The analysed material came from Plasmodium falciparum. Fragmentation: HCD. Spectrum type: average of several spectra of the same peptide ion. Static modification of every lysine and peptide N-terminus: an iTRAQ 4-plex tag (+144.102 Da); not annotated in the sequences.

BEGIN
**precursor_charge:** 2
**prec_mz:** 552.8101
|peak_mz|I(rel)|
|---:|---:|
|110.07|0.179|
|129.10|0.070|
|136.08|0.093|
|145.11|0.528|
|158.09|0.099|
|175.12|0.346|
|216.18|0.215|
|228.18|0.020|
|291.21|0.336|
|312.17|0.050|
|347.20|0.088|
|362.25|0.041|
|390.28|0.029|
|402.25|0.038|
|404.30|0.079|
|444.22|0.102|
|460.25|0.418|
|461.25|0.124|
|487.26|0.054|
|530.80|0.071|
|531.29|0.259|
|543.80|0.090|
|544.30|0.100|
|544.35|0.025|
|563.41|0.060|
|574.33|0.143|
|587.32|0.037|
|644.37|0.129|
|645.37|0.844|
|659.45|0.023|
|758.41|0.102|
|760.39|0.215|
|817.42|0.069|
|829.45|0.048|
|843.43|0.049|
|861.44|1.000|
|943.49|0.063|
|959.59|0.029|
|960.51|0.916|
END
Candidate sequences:
- VTDALNATR (prob. 0.99)
Modifications: only the fixed ones | Backbone bonds with an ion: 8 of 8 | Stretches of unproven order: none
Peak assignments: [(861.44, "y8"), (645.37, "y6"), (145.11, "intact tag"), (460.25, "b3"), (175.12, "y1"), (531.29, "b4"), (216.18, "a1"), (760.39, "y7"), (574.33, "y5"), (644.37, "b5"), (461.25, "y4"), (758.41, "b6"), (444.22, "y4-NH3"), (544.30, "prec-H2O++ M+1"), (158.09, "y1-NH3"), (543.80, "prec-H2O++"), (347.20, "y3"), (843.43, "y8-H2O"), (829.45, "b7")]